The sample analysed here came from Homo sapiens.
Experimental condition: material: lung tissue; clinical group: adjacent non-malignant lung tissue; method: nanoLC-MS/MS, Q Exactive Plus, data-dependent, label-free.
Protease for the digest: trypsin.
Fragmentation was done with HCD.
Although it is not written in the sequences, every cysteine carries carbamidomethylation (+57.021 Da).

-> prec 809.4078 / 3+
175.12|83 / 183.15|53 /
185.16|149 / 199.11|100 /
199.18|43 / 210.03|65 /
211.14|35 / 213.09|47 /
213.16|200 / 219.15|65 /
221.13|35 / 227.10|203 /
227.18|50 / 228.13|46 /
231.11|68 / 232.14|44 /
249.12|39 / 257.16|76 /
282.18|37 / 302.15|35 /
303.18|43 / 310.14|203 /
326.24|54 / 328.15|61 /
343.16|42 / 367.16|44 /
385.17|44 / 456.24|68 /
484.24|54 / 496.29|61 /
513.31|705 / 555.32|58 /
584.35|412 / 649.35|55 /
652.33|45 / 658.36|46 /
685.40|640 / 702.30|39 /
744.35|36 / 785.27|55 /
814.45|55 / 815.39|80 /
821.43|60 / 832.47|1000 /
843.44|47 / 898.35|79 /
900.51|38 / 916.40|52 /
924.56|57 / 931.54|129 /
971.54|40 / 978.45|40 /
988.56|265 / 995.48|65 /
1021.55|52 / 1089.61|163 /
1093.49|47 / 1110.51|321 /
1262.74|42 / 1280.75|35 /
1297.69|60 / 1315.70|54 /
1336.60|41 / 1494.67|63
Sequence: VLLNDGGYYDPETGVFTAPLAGR selected as M+1
Probability correct: 90%
Modifications: none
Molecular formula: C110H165N27O35
Backbone bonds with an ion: 15 of 22
Source protein: EMILIN-1 (EMILIN1, Q9Y6C2)
Residues: 892-914
Measured neutral mass: 2425.202 Da (M+1 peak)
Interpreted peaks: [(175.12, "y1+"), (183.15, "internal-PL-CO"), (185.16, "a2+"), (199.11, "internal-PE-CO"), (199.18, "internal-LL-CO"), (211.14, "internal-PL"), (213.09, "internal-DP"), (213.16, "b2+"), (221.13, "internal-FT-CO"), (227.10, "internal-PE"), (227.18, "internal-LL"), (228.13, "internal-LN"), (231.11, "internal-FT-H2O"), (232.14, "y2+"), (249.12, "internal-FT"), (257.16, "y5++"), (282.18, "internal-APL"), (303.18, "y3+"), (310.14, "internal-PET-H2O"), (326.24, "b3+"), (328.15, "internal-PET"), (343.16, "internal-LND"), (385.17, "internal-PETG"), (456.24, "internal-LLND"), (484.24, "internal-PETGV"), (496.29, "y5-NH3+"), (513.31, "y5+"), (555.32, "b5+"), (584.35, "y6+"), (649.35, "y13-H2O++"), (652.33, "b7-NH3+"), (685.40, "y7+"), (814.45, "y8-H2O+"), (815.39, "b8-NH3+"), (832.47, "y8+"), (931.54, "y9+"), (971.54, "y10-NH3+"), (978.45, "b9-NH3+"), (988.56, "y10+"), (995.48, "b9+"), (1089.61, "y11+"), (1093.49, "b10-NH3+"), (1110.51, "b10+"), (1297.69, "y13-H2O+"), (1315.70, "y13+"), (1336.60, "b12+"), (1494.67, "b14+")]